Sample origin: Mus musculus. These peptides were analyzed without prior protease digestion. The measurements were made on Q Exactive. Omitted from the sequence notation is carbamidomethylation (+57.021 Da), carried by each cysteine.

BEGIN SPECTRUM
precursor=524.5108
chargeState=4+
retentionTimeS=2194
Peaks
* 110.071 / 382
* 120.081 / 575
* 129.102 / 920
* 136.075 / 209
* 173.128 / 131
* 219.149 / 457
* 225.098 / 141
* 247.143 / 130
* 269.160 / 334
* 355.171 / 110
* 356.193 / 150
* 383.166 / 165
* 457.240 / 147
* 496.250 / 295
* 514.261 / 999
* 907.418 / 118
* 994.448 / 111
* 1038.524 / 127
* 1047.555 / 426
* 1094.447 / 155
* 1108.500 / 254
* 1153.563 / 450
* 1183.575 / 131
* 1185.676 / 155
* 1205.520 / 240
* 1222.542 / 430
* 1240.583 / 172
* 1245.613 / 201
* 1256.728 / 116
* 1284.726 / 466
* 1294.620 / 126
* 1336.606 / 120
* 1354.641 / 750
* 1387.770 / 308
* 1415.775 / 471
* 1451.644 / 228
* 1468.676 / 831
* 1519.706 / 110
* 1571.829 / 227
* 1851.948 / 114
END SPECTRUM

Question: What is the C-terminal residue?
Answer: It is leucine or isoleucine (L/I).

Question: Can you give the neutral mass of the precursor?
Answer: Computed: 2094.014 Da. Method: (m/z − 1.00728) × 4.

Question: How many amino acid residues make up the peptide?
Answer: Length: 19 residues.

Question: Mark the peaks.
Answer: 514.261 (y5), 1468.676 (b13), 1354.641 (b12), 120.081 (immonium F), 219.149 (a2), 1153.563 (b10), 110.071 (immonium H), 269.160 (y2), 496.250 (y5-H2O), 1451.644 (b13-NH3), 136.075 (immonium Y), 1240.583 (b11), 383.166 (GTSH internal), 356.193 (y3), 457.240 (y4), 225.098 (SH internal), 247.143 (b2), 1038.524 (b9)

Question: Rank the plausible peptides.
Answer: FVKAGSRYEDSNNLGTSHL
Confidence: very high

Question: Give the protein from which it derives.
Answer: Cytochrome b-c1 complex subunit 2, mitochondrial (Uqcrc2, Q9DB77), residues 64 to 82.

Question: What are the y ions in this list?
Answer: y2, y3, y4 and y5.